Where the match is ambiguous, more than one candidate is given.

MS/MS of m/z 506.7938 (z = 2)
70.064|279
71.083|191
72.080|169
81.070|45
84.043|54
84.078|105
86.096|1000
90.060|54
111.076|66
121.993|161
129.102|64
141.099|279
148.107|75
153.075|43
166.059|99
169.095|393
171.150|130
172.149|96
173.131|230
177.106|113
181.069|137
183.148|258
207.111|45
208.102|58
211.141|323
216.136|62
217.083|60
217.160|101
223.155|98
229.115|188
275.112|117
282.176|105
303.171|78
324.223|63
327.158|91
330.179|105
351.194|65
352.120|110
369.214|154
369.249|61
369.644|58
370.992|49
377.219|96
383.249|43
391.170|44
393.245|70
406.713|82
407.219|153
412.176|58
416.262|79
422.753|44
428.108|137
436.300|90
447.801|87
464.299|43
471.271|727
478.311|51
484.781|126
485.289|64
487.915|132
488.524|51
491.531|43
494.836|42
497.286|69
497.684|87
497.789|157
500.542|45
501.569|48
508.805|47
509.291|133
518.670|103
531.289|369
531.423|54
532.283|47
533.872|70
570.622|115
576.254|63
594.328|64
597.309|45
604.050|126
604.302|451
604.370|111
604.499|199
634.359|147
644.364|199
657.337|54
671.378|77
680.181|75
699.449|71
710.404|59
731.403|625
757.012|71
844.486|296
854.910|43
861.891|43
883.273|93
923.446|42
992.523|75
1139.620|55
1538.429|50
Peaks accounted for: 416.262 [y3]; 531.289 [y4]; 644.364 [y5]; 731.403 [y6]; 844.486 [y7]; 422.753 [y7++]; 471.271 [y8++]; 169.095 [b2]; 282.176 [b3]; 369.214 [b4]; 710.404 [b7]; 497.789 [precursor-H2O++]; 70.064 [immonium P]; 84.043 [immonium Q-NH3]; 86.096 [immonium L/I]
First choice: APISIDLQR [secure]
PTMs: none; Elemental formula: C44H77N13O14; Error: +1.7 ppm; Cleavages seen: 7 of 8; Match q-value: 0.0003; Order not fixed by the main ion series: Q8-R9

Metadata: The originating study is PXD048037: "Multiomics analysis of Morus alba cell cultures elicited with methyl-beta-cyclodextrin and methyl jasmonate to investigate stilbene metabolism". Sample from Morus alba. Conditions of this sample: material: suspension culture cells; extract: total protein, phenol extraction, tryptic digest; time: 24 h. The peptides come from proteins digested with trypsin. The spectra come from 6550 iFunnel Q-TOF LC/MS, and fragmentation was by CID.